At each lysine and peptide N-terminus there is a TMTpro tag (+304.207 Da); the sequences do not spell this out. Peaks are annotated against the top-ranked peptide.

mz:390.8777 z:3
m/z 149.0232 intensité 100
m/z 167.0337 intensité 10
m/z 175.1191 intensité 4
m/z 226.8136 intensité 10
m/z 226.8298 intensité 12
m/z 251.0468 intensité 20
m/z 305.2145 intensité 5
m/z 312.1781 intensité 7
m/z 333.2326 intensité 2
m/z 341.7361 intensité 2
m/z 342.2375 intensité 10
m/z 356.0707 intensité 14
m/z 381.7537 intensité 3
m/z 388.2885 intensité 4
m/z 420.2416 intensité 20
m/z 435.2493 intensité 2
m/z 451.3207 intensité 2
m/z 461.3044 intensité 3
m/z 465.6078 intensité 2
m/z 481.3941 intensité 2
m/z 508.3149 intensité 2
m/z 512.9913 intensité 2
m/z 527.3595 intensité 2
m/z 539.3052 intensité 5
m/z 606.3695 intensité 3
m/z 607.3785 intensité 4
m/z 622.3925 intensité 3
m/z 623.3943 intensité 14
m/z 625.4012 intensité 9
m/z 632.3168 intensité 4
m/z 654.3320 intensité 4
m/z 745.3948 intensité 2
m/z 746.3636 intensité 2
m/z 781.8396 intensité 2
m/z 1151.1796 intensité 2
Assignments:
175.1191 → y1
312.1781 → y2
539.3052 → y4
654.3320 → y5
420.2416 → b1
632.3168 → b3
746.3636 → b4
305.2145 → intact tag
Top hit: DPN(deam)NIHR
Estimated confidence: very strong, 99%
Modified residues: deamidation on N3
Molecular formula: C43[13C]7H80N14[15N]2O16
Calculated monoisotopic mass: 1169.6114 Da
Precursor mass error: -0.1 ppm
Share of listed intensity explained: 17%
Protein: peptidylprolyl isomerase (ppiC, Q6MRQ6)
Species: Bdellovibrio bacteriovorus
Residues whose order the peaks leave open: none

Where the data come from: Enzymatic digestion was performed using trypsin. Acquisition was done on Orbitrap Fusion Lumos.